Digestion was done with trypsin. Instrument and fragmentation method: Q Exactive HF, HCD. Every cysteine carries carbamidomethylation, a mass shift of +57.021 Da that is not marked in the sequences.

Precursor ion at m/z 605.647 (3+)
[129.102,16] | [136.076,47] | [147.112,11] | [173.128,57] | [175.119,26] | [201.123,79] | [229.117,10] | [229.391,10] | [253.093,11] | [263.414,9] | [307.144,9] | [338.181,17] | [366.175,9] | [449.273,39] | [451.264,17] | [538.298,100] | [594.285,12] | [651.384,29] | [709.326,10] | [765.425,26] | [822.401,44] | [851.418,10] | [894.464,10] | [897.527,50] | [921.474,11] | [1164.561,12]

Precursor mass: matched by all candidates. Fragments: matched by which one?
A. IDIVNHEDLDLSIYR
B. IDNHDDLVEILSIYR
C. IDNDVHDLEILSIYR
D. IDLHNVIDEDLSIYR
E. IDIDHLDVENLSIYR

Answer: E, IDIDHLDVENLSIYR.

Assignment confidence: 0.99
Peak annotations: 136.076 immonium Y, 175.119 y1, 201.123 a2, 229.117 b2, 253.093 int(DH), 338.181 y2, 366.175 int(IDH), 451.264 y3, 538.298 y4, 594.285 b5, 651.384 y5, 765.425 y6, 822.401 b7, 851.418 y14^2, 894.464 y7, 921.474 b8, 1164.561 b10